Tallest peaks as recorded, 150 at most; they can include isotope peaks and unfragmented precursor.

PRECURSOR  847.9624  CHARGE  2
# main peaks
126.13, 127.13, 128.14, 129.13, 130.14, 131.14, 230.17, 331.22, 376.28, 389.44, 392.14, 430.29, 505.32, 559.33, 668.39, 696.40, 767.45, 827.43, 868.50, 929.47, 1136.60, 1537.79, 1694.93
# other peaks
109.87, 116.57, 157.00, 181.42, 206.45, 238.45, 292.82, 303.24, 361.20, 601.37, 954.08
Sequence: (+229.16)-TVEHMTVYEK(+229.16), probability 0.99
Molecular formula: C70[13C]8H125N15[15N]2O22S; Precursor mass error: -0.7 ppm; Matched intensity: 82%; Cleavages seen: 9 of 9; Protein: Glycerophosphocholine cholinephosphodiesterase ENPP6 (Enpp6, Q8BGN3); Taxon: Mus musculus; Observed mass: 1693.910 Da; Order taken from the database: none
Assigned peaks: 376.28 y1, 505.32 y2, 668.39 y3, 767.45 y4, 868.50 y5, 1136.60 y7, 331.22 b1, 430.29 b2, 559.33 b3, 696.40 b4, 827.43 b5, 1694.93 precursor, 230.17 intact tag, 126.13 reporter ion, 127.13 reporter ion, 128.14 reporter ion, 129.13 reporter ion, 130.14 reporter ion, 131.14 reporter ion

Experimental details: In terms of species, the sample is from Mus musculus. Proteins were digested with trypsin. These spectra were measured on LTQ Orbitrap Velos. Peaks come from MaxQuant's processed lists, in which most multiply charged fragments are given as 1+.